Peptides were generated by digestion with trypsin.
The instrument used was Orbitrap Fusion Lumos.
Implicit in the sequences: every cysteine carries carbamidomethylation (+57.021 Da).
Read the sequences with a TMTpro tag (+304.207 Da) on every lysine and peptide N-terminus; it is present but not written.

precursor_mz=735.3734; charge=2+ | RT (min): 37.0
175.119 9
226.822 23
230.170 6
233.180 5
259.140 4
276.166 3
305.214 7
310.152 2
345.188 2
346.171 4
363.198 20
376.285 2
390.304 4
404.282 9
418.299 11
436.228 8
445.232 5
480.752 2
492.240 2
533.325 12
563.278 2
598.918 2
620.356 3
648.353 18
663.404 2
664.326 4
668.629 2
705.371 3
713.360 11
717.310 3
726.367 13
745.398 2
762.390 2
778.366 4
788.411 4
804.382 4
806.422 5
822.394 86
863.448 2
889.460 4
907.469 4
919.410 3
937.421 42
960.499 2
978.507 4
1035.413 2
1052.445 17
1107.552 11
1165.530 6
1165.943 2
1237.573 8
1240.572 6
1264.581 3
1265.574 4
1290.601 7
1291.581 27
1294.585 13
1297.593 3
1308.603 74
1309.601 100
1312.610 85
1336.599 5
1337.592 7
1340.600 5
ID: LDDGTTAESTR - almost certain
Modifications: only the fixed ones
Elemental formula: C53[13C]7H101N15[15N]2O25
Precursor mass error: -0.5 ppm
Share of listed intensity explained: 41%
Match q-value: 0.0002
Precursor neutral mass: 1468.732 Da
Order taken from the database: none
Assigned peaks:
175.119 9 y1
226.822 23 none
230.170 6 none
233.180 5 none
259.140 4 y2-NH3
276.166 3 y2
305.214 7 tag ion
310.152 2 none
345.188 2 y3-H2O
346.171 4 y3-NH3
363.198 20 y3
376.285 2 none
390.304 4 a1
404.282 9 none
418.299 11 b1
436.228 8 none
445.232 5 none
480.752 2 none
492.240 2 y4
533.325 12 b2
563.278 2 y5
598.918 2 none
620.356 3 a3
648.353 18 b3
663.404 2 none
664.326 4 y6
668.629 2 none
705.371 3 b4
713.360 11 none
717.310 3 none
726.367 13 precursor-H2O 2+
745.398 2 none
762.390 2 none
778.366 4 none
788.411 4 b5-H2O
804.382 4 y8-H2O
806.422 5 b5
822.394 86 y8
863.448 2 none
889.460 4 b6-H2O
907.469 4 b6
919.410 3 y9-H2O
937.421 42 y9
960.499 2 b7-H2O
978.507 4 b7
1035.413 2 y10-NH3
1052.445 17 y10
1107.552 11 b8
1165.530 6 none
1165.943 2 none
1237.573 8 none
1240.572 6 none
1264.581 3 none
1265.574 4 none
1290.601 7 none
1291.581 27 none
1294.585 13 none
1297.593 3 none
1308.603 74 none
1309.601 100 none
1312.610 85 none
1336.599 5 none
1337.592 7 none
1340.600 5 none